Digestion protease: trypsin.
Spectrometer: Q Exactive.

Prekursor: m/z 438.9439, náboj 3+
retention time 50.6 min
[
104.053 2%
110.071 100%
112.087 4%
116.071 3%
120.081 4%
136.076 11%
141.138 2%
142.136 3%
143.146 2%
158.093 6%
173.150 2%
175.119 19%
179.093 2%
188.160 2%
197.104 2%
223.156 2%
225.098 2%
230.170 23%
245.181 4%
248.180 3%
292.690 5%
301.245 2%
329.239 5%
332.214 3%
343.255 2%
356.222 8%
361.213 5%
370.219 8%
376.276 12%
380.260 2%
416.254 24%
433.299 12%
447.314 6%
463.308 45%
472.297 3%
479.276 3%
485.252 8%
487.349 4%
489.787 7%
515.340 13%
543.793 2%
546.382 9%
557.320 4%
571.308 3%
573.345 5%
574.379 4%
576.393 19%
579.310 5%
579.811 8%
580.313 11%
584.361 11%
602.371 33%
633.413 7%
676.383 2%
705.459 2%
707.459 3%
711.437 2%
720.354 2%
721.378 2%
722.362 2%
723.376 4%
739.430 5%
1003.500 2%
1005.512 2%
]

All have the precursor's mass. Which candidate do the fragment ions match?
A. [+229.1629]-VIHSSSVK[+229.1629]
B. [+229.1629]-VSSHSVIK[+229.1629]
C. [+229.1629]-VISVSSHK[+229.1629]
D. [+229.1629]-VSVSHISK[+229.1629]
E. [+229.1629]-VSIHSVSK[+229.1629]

It's D: [+229.1629]-VSVSHISK[+229.1629].

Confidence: 99%
What each peak is:
110.071 → imm H
197.104 → int SH-28
225.098 → int SH
230.170 → intact tag
301.245 → a1
329.239 → b1
361.213 → b5-18^2+
370.219 → b5^2+
376.276 → y1
463.308 → y2
487.349 → a3
515.340 → b3
574.379 → a4
576.393 → y3
584.361 → b4-18
602.371 → b4
711.437 → a5
739.430 → b5